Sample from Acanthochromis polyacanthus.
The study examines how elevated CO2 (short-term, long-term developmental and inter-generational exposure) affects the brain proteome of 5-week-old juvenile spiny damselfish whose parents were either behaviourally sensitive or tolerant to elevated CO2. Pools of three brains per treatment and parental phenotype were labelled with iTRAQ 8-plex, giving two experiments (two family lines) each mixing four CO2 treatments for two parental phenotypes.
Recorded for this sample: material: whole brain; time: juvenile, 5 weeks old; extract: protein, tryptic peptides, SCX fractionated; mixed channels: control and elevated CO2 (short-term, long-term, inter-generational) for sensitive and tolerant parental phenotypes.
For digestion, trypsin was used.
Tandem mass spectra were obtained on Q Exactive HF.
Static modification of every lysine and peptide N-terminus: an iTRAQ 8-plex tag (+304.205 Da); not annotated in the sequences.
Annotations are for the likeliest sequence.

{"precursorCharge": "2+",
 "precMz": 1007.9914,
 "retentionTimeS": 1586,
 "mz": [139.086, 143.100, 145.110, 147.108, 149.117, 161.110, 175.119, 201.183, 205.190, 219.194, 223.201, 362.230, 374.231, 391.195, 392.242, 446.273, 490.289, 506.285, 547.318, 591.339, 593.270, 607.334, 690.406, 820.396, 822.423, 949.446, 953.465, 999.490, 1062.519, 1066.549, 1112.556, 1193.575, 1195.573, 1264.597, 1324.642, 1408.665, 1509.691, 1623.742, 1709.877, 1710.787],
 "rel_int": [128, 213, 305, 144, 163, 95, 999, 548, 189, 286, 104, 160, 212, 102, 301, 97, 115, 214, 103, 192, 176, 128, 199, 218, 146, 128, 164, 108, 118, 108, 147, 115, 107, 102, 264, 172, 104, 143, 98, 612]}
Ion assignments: 175.12 is y1 +R, 391.20 is y3 +TD, 593.27 is y5 +AM, 820.40 is y7 +QV, 949.45 is y8 +E, 1062.52 is y9 +L, 1193.58 is y10 +M, 1264.60 is y11 +A, 1408.67 is y13 +GS, 1509.69 is y14 +T, 1623.74 is y15 +N, 392.24 is b1 +S, 506.29 is b2 +N, 607.33 is b3 +T, 822.42 is b6 +GSA, 953.47 is b7 +M, 1066.55 is b8 +L, 1195.57 is b9 +E, 999.49 is prec-NH3²⁺
Peptide call: SNTGSAMLEQVAMTDR (firm)
Mods: only the fixed ones | Bonds covered: 11 of 15 | From protein: Synapsin-1 (A0A3Q1EWT8) | Protein's organism: Acanthochromis polyacanthus | Observed mass: 2013.968 Da